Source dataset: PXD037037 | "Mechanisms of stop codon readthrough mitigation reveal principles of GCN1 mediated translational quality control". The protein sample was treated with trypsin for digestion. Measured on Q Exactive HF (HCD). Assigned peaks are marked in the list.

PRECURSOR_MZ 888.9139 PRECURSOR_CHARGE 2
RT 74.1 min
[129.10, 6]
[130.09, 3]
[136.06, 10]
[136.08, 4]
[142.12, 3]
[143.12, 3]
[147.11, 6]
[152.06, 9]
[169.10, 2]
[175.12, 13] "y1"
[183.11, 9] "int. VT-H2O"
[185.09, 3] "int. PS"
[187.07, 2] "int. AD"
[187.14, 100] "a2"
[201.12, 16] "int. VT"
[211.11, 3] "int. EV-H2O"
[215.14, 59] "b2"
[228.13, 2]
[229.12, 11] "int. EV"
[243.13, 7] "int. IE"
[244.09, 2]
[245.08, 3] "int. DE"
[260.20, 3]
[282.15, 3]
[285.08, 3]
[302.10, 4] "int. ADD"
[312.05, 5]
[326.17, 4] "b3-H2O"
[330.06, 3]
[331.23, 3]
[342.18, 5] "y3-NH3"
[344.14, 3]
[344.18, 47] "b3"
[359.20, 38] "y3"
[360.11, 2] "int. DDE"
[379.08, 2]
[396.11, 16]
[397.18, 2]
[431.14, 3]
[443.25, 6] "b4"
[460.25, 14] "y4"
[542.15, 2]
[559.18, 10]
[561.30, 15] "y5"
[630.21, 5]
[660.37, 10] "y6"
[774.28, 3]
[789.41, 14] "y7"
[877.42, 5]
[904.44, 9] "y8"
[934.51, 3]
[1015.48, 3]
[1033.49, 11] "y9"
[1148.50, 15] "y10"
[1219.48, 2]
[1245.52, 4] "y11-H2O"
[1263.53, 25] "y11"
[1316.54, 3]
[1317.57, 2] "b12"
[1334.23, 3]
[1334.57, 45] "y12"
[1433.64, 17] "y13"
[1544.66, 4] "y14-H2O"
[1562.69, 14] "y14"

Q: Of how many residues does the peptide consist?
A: Peptide length = 16 residues.

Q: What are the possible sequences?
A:
* TIEVADDEDEVTTPSR (99%)

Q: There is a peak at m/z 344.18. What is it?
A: m/z: 344.18 | Ion: b3 | Description: the first 3 residues (TIE), charge 1+